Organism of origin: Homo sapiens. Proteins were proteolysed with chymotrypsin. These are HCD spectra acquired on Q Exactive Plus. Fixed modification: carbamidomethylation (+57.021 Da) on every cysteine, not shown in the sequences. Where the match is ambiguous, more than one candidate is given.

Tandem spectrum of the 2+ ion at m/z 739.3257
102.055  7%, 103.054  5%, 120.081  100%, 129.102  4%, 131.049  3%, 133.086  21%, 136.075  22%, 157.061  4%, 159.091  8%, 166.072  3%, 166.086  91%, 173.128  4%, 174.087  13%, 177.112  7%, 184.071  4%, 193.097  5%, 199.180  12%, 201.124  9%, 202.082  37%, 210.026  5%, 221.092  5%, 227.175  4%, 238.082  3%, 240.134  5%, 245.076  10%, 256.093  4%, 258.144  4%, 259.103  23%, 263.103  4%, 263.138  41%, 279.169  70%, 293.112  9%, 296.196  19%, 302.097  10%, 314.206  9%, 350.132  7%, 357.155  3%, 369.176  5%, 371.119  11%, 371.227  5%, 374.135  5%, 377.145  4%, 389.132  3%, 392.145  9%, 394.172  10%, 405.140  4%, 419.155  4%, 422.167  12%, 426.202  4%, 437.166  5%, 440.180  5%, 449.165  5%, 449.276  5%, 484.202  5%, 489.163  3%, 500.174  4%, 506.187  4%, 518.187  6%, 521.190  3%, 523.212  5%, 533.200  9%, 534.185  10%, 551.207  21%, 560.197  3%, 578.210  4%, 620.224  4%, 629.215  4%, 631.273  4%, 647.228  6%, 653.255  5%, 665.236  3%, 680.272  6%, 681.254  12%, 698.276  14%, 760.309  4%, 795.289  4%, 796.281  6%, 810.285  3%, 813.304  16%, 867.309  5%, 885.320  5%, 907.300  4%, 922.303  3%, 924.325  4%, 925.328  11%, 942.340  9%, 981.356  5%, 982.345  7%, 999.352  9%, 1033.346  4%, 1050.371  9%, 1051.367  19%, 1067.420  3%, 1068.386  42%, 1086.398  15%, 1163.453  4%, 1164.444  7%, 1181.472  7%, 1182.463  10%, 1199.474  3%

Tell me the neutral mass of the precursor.
1476.637 Da, from (m/z − 1.00728) × 2.

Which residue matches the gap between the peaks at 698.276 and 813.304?
The distance between the peaks is 115.028, which fits the residue mass of aspartate (D), 115.027.

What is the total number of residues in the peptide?
Its length is 13 residues.

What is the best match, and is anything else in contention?
NSGYEFDEGSIIF
Probability correct: 99%

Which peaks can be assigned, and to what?
166.086: y1; 279.169: y2; 202.082: b2; 259.103: b3; 422.167: b4; 551.207: b5; 698.276: b6; 813.304: b7; 942.340: b8; 1086.398: b10; 1199.474: b11; 184.071: b2-18; 405.140: b4-17; 533.200: b5-18; 534.185: b5-17; 680.272: b6-18; 681.254: b6-17; 795.289: b7-18; 796.281: b7-17; 981.356: b9-18; 982.345: b9-17; 1068.386: b10-18; 1181.472: b11-18; 1182.463: b11-17; 174.087: a2; 394.172: a4; 523.212: a5; 173.128: int(SI-28); 193.097: int(GY-28); 199.180: int(II-28); 201.124: int(SI); 221.092: int(GY); 227.175: int(II); 240.134: int(GSI-18); 245.076: int(DE); 258.144: int(GSI); 263.103: int(FD); 293.112: int(YE); 296.196: int(SII-18); 302.097: int(DEG); 314.206: int(SII); 350.132: int(GYE); 371.227: int(GSII); 374.135: int(EFD-18); 389.132: int(DEGS); 392.145: int(EFD); 437.166: int(SGYE); 440.180: int(YEF); 449.165: int(FDEG); 521.190: int(EFDE); 102.055: E immonium; 120.081: F immonium; 136.075: Y immonium

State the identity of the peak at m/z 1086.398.
Peak at m/z 1086.398, assigned b10: the first 10 residues (NSGYEFDEGS), charge 1+.

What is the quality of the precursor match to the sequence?
The error is -2.7 ppm relative to the theoretical m/z of 739.3277.